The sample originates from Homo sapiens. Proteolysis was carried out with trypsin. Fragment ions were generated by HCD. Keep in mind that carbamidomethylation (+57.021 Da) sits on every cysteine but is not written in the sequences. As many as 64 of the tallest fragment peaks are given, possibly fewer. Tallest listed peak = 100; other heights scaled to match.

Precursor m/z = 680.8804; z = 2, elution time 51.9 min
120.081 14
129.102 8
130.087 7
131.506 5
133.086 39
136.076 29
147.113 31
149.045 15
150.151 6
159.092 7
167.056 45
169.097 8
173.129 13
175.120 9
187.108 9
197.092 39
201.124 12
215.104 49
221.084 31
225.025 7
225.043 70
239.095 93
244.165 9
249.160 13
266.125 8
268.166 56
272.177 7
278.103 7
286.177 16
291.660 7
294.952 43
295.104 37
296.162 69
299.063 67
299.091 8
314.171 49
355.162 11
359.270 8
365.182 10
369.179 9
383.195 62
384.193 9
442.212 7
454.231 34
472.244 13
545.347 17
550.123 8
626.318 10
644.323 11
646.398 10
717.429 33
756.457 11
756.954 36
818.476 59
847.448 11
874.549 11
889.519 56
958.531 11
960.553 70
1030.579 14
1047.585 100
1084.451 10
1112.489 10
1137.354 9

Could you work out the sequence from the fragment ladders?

The precursor ion at m/z 680.8804 carries charge 2+, so its neutral mass is 1359.746 Da.

Here is the y series, read from the C-terminus and starting from water plus a proton (19.018):
y1 147.113: +128.095 = K
y3 359.270: +212.157 = a mass that would fit L/I + V
y4 545.347: +186.077 = W
y5 646.398: +101.051 = T
y6 717.429: +71.031 = A
y7 818.476: +101.047 = T
y8 889.519: +71.043 = A
y9 960.553: +71.034 = A
y10 1047.585: +87.032 = S
MH+ minus the last y ion: 313.17 = an unread stretch

b ladder from the N-terminus, baseline proton = 1.007:
b2 215.104: +214.097 = a mass that would fit D + V
b3 314.171: +99.067 = V
b5 472.244: +158.073 = a mass that would fit A + S, or G + T
b7 644.323: +172.079 = a mass that would fit A + T

Partial sequence: {214.097}VSAATATW{212.157}K.

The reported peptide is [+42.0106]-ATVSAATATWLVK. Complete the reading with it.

214.097 = [+42.0106]-AT (calculated 214.095)
212.157 = LV (calculated 212.152)
The peptide's calculated mass is 1359.740 Da.

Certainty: very high, 99%
Annotation: y1-H2O 129.102 | y1-NH3 130.087 | y1 147.113 | immonium W 159.092 | TV-CO internal 173.129 | a2 187.108 | b2-H2O 197.092 | TV internal 201.124 | b2 215.104 | a3 286.177 | b3-H2O 296.162 | b3 314.171 | y3 359.270 | b4-H2O 383.195 | b5-H2O 454.231 | b5 472.244 | y4 545.347 | b7-H2O 626.318 | b7 644.323 | y5 646.398 | y6 717.429 | y7 818.476 | y8 889.519 | y9 960.553 | y10 1047.585